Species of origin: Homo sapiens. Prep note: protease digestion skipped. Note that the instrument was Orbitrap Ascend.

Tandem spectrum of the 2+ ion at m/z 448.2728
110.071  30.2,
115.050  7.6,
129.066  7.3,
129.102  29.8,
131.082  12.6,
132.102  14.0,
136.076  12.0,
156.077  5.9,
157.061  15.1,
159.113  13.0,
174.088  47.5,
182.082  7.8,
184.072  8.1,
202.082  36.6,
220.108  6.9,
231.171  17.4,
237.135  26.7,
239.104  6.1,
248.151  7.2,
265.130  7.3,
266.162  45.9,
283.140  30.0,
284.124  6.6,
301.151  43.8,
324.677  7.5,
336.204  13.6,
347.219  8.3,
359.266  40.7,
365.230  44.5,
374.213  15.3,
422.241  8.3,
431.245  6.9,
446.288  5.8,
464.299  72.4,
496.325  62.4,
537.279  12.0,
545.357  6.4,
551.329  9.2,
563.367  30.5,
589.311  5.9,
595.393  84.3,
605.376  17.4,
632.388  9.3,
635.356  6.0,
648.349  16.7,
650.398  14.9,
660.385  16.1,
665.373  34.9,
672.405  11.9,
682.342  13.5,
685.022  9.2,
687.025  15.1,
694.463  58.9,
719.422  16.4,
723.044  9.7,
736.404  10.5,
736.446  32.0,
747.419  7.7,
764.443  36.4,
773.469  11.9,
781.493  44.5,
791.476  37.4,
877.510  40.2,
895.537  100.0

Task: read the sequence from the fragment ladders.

A precursor at m/z 448.2728 with charge 2+ means a neutral mass of 894.531 Da.

Reading from the C-terminal end, the y series starts at water plus a proton (19.018):
y1 132.102: +113.084 = L/I
y2 231.171: +99.069 = V
y3 359.266: +128.095 = K
y4 496.325: +137.059 = H
y5 595.393: +99.068 = V
y6 694.463: +99.070 = V
y7 781.493: +87.030 = S
Whole peptide (MH+) minus the last y ion: 114.05 = N

b ions in order from the N-terminus, measured from a proton (1.007):
b2 202.082: +201.075 = a gap consistent with N + S
b3 301.151: +99.069 = V
b5 537.279: +236.128 = a gap consistent with H + V
b6 665.373: +128.094 = K
b7 764.443: +99.070 = V
Beyond the last b ion, up to the whole peptide (MH+, less water): 113.08 = L/I

The matching peptide is NSVVHKVL; 894.529 Da is its calculated mass. Note that the steps do not separate L from I.

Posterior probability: 99%
Peak labels: 132.102 y_1 | 231.171 y_2 | 359.266 y_3 | 496.325 y_4 | 595.393 y_5 | 694.463 y_6 | 781.493 y_7 | 202.082 b_2 | 301.151 b_3 | 537.279 b_5 | 665.373 b_6 | 764.443 b_7 | 184.072 b_2-H2O | 283.140 b_3-H2O | 284.124 b_3-NH3 | 648.349 b_6-NH3 | 324.677 b_6-NH3^2 | 747.419 b_7-NH3 | 374.213 b_7-NH3^2 | 174.088 a_2 | 736.446 a_7 | 895.537 precursor | 237.135 int(VH) | 266.162 int(HK) | 336.204 int(VVH) | 365.230 int(VHK) | 464.299 int(VVHK) | 110.071 imm(H)